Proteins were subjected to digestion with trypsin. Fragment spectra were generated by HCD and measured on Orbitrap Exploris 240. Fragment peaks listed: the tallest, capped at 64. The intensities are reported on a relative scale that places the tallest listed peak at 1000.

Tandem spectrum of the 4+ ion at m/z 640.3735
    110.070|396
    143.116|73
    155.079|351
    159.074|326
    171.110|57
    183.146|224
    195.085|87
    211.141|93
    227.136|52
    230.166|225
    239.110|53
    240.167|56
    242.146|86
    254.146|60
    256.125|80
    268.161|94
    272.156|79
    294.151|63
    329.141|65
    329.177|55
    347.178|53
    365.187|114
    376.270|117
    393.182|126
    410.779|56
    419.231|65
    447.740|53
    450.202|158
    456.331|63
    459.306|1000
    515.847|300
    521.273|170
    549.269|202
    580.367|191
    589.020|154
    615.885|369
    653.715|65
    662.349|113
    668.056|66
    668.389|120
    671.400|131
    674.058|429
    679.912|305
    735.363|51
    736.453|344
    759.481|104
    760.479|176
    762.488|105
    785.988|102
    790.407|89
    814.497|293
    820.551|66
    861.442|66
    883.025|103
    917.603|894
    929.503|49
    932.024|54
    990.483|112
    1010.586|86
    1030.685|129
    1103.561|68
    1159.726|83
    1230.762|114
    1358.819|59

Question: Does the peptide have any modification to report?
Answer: Yes, list a TMT 6/10/11-plex tag on K20 and a TMT 6/10/11-plex tag on K21.

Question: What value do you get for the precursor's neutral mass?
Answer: The calculation (m/z − 1.00728) × 4 returns 2557.465 Da.

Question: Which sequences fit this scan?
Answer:
  TGLGPLPGTHGVLQAEIPSK(tmt)K(tmt) (secure)

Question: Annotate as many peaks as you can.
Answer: y1 376.27 | y3 820.55 | y3^2 410.78 | y4 917.60 | y4^2 459.31 | y5 1030.69 | y5^2 515.85 | y6 1159.73 | y6^2 580.37 | y7 1230.76 | y7^2 615.89 | y8 1358.82 | y8^2 679.91 | y9^2 736.45 | y10^2 785.99 | y11^2 814.50 | y12^2 883.03 | y12^3 589.02 | y15^2 1010.59 | y15^3 674.06 | b2 159.07 | b3 272.16 | b4 329.18 | y8-NH3^2 671.40 | b3-H2O 254.15 | b18-NH3^2 861.44 | internal GL-CO 143.12 | internal GP 155.08 | internal GL 171.11 | internal PL-CO 183.15 | internal HG 195.09 | internal PL 211.14 | internal TH 239.11 | internal LQ 242.15 | internal PGT 256.13 | internal LGP 268.16 | internal HGV 294.15 | internal QAE 329.14 | internal PGTH 393.18 | internal PGTHG 450.20 | internal PGTHGV 549.27 | imm(H) 110.07 | whole tag 230.17